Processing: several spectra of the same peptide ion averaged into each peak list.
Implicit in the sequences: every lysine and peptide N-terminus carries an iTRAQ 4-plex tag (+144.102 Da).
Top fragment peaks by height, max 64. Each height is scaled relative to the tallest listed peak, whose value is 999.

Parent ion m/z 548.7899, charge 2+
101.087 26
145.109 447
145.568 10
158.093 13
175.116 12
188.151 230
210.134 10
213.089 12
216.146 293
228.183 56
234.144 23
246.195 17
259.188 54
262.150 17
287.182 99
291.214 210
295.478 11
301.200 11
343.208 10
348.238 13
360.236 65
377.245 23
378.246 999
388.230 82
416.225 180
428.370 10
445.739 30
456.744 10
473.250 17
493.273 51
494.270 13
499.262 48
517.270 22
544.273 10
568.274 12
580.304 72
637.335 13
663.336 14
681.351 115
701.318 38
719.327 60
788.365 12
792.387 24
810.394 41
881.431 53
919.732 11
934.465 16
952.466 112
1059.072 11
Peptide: AAETSDSK
Chance of being right: 99%
Modifications: only the fixed ones
Chemical formula: C39[13C]6H77N11[15N]2O18
Theoretical neutral mass: 1095.5652 Da
Backbone bonds with an ion: 7 of 7
Organism: Arabidopsis thaliana
Order taken from the database: none
Fragment assignments: 291.214 [y1]; 378.246 [y2]; 493.273 [y3]; 580.304 [y4]; 681.351 [y5]; 810.394 [y6]; 881.431 [y7]; 216.146 [b1]; 287.182 [b2]; 416.225 [b3]; 517.270 [b4]; 719.327 [b6]; 360.236 [y2-H2O]; 663.336 [y5-H2O]; 792.387 [y6-H2O]; 499.262 [b4-H2O]; 701.318 [b6-H2O]; 188.151 [a1]; 259.188 [a2]; 388.230 [a3]; 145.109 [whole tag]; 494.270 [y3 iso1]

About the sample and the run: Sample source (organism): Arabidopsis thaliana. The experiment used HCD for fragmentation.